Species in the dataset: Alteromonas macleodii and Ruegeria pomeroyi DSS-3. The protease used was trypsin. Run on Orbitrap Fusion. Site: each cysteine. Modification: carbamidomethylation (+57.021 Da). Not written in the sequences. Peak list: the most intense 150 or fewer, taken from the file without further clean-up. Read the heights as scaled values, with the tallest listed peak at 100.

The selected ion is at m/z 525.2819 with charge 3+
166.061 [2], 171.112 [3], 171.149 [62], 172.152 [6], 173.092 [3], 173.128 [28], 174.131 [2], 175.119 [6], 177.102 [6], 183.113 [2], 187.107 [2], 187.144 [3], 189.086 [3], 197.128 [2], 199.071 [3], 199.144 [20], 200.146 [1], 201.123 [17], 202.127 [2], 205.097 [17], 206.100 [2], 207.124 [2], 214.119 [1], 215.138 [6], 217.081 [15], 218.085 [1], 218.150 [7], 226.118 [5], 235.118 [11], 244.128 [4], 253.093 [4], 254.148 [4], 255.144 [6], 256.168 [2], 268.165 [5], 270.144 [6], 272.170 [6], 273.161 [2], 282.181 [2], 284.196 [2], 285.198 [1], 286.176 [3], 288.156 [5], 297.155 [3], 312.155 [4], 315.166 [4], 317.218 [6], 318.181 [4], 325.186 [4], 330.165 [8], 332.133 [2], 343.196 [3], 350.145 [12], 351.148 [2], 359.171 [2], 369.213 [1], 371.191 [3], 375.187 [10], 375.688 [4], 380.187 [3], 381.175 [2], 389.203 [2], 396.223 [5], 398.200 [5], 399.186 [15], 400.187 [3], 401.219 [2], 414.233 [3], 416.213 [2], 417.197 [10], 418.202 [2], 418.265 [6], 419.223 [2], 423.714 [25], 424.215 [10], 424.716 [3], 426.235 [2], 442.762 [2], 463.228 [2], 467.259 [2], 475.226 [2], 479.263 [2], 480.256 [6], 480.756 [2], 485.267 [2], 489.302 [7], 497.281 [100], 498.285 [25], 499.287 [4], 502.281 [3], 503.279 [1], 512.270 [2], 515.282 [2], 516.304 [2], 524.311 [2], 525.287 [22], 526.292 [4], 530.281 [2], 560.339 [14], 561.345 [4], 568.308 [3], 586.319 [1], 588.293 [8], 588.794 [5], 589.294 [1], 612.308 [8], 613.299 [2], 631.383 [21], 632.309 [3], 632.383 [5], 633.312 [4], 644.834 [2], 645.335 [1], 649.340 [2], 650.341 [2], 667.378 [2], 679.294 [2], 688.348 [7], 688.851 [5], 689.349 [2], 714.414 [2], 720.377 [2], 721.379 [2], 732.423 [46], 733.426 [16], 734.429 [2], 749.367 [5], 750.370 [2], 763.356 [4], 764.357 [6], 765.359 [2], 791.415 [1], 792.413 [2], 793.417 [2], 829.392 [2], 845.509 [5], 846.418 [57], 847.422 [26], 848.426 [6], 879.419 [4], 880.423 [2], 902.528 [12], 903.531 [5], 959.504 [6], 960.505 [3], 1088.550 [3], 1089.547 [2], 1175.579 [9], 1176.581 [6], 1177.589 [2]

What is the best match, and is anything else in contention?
{"VVSISELPHDPQPR": "99%"}

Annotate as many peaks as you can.
175.12 is y1, 272.17 is y2, 497.28 is y4, 612.31 is y5, 749.37 is y6, 375.19 is y6++, 846.42 is y7, 423.71 is y7++, 959.50 is y8, 480.26 is y8++, 1088.55 is y9, 1175.58 is y10, 588.29 is y10++, 644.83 is y11++, 688.35 is y12++, 199.14 is b2, 286.18 is b3, 255.14 is y2-NH3, 829.39 is y7-NH3, 268.17 is b3-H2O, 530.28 is b10-H2O++, 171.15 is a2, 173.13 is SI-CO internal, 183.11 is SI-H2O internal, 187.11 is VS internal, 189.09 is SE-CO internal, 199.07 is SE-H2O internal, 201.12 is SI internal, 207.12 is PH-CO internal, 217.08 is SE internal, 226.12 is PQ internal, 235.12 is PH internal, 253.09 is HD internal, 270.14 is SIS-H2O internal, 288.16 is SIS internal, 312.16 is ISE-H2O internal, 330.17 is ISE internal, 350.15 is PHD internal, 417.20 is SISE internal, 463.23 is LPHD internal, 172.15 is a2 13C, 174.13 is SI-CO internal 13C, 200.15 is b2 13C, 202.13 is SI internal 13C, 218.09 is SE internal 13C, 351.15 is PHD internal 13C, 375.69 is y6++ 13C, 418.20 is SISE internal 13C, 424.22 is y7++ 13C, 424.72 is y7++ 13C2, 480.76 is y8++ 13C, 498.29 is y4 13C, 499.29 is y4 13C2, 588.79 is y10++ 13C, 589.29 is y10++ 13C2, 645.34 is y11++ 13C, 688.85 is y12++ 13C, 689.35 is y12++ 13C2, 750.37 is y6 13C, 847.42 is y7 13C, 848.43 is y7 13C2, 960.51 is y8 13C, 1089.55 is y9 13C, 1176.58 is y10 13C, 1177.59 is y10 13C2

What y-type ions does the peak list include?
y1, y2, y4, y5, y6, y7, y8, y9, y10, y11 and y12.

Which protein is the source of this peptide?
Outer membrane protein, 28Kda (omp28, Q5LTI5, Ruegeria pomeroyi), residues 184 to 197.